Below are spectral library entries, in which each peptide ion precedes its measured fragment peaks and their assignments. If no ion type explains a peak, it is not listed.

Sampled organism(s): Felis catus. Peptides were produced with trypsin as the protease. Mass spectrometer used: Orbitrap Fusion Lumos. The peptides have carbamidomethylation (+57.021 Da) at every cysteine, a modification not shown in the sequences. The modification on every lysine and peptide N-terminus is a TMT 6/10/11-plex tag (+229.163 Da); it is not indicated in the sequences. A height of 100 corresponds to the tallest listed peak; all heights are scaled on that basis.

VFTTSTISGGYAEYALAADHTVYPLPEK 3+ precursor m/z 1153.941
110.071 (13) (imm H)
136.076 (30) (imm Y)
230.170 (35) (whole tag)
239.114 (10) (int. HT)
301.244 (13) (a1)
329.239 (14) (b1)
364.151 (9) (int. YAE)
376.275 (29) (y1)
476.307 (11) (b2)
602.371 (100) (y3)
678.403 (20) (b4)
715.453 (11) (y4)
747.427 (15) (b5-H2O)
765.430 (12) (b5)
812.509 (99) (y5)
848.475 (28) (b6-H2O)
866.483 (23) (b6)
961.559 (11) (b7-H2O)
975.572 (51) (y6)
979.567 (28) (b7)
1066.601 (13) (b8)
1074.641 (22) (y7)
1175.692 (12) (y8)
1180.635 (20) (b10)
1184.581 (12) (b21-H2O++)
1343.702 (17) (b11)
Assignment confidence: secure, 99%

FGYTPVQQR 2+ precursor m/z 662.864
101.071 (12) (imm Q)
112.086 (6) (imm R-NH3)
136.075 (6) (imm Y)
158.092 (12) (y1-NH3)
175.118 (37) (y1)
230.170 (88) (whole tag)
286.150 (10) (y2-NH3)
303.177 (9) (y2)
325.186 (13) (int. PVQ)
349.244 (19) (a1)
377.239 (25) (b1)
434.258 (14) (b2)
453.244 (13) (int. PVQQ)
569.328 (16) (a3)
597.323 (33) (b3)
610.328 (22) (y5-NH3)
627.356 (25) (y5)
654.344 (30) (prec-NH3++)
680.359 (17) (b4-H2O)
698.371 (100) (b4)
728.404 (17) (y6)
866.492 (22) (a6)
894.489 (38) (b6)
948.487 (60) (y8)
1022.546 (20) (b7)
Assignment confidence: secure, 99%

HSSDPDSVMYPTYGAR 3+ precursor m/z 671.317
110.071 (33) (imm H)
136.076 (9) (imm Y)
158.092 (5) (y1-NH3)
171.112 (5) (int. PT-CO)
175.119 (14) (y1)
199.108 (5) (int. PT)
230.170 (19) (whole tag)
231.116 (5) (int. VM)
286.151 (6) (y3-NH3)
319.659 (8) (b4-H2O++)
328.664 (27) (b4++)
332.673 (9) (y6++)
434.704 (20) (b6++)
449.215 (7) (y4-NH3)
466.242 (11) (y4)
469.214 (23) (b7-H2O++)
478.220 (39) (b7++)
518.749 (31) (b8-H2O++)
527.754 (28) (b8++)
567.288 (15) (y5)
593.275 (13) (b9++)
646.332 (8) (y6-H2O)
656.320 (25) (b4)
664.342 (100) (y6)
827.405 (31) (y7)
937.415 (6) (b7-H2O)
958.445 (52) (y8)
1054.495 (6) (b8)
1057.516 (9) (y9)
1144.541 (11) (y10)
1348.603 (6) (b10)
1356.629 (11) (y12)
Assignment confidence: secure, 99%

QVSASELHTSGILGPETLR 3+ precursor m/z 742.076
110.071 (100) (imm H)
175.119 (25) (y1)
221.105 (10) (int. HT-H2O)
230.170 (28) (whole tag)
239.114 (11) (int. HT)
358.228 (13) (b1)
389.252 (12) (y3)
457.299 (15) (b2)
541.295 (29) (b8++)
572.327 (15) (y11++)
582.815 (15) (b9-H2O++)
591.819 (32) (b9++)
615.365 (30) (b4)
626.332 (14) (b10-H2O++)
631.841 (21) (y12-H2O++)
654.841 (19) (b11-H2O++)
655.339 (19) (y6-NH3)
672.370 (30) (y6)
702.395 (13) (b5)
736.075 (38) (prec-H2O+++)
785.449 (47) (y7)
803.440 (21) (a6)
813.432 (15) (b6-H2O)
831.440 (100) (b6)
944.523 (87) (b7)
955.558 (38) (y9)
1042.588 (63) (y10)
1143.635 (90) (y11)
1280.693 (14) (y12)
Assignment confidence: secure, 99%

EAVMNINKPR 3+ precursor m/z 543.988
104.053 (13) (imm M)
175.118 (16) (y1)
230.170 (100) (whole tag)
255.145 (24) (y2-NH3)
272.171 (32) (y2)
359.212 (21) (b1)
363.724 (8) (y4-NH3++)
430.248 (28) (b2)
529.318 (60) (b3)
538.312 (24) (prec-NH3+++)
551.321 (11) (y7++)
600.855 (15) (y8++)
612.398 (10) (y3-NH3)
629.421 (25) (y3)
636.375 (36) (y9++)
660.356 (28) (b4)
679.894 (42) (b8++)
726.449 (14) (y4-NH3)
743.469 (10) (y4)
774.399 (43) (b5)
970.601 (14) (y6)
1101.633 (22) (y7)
Assignment confidence: secure, 99%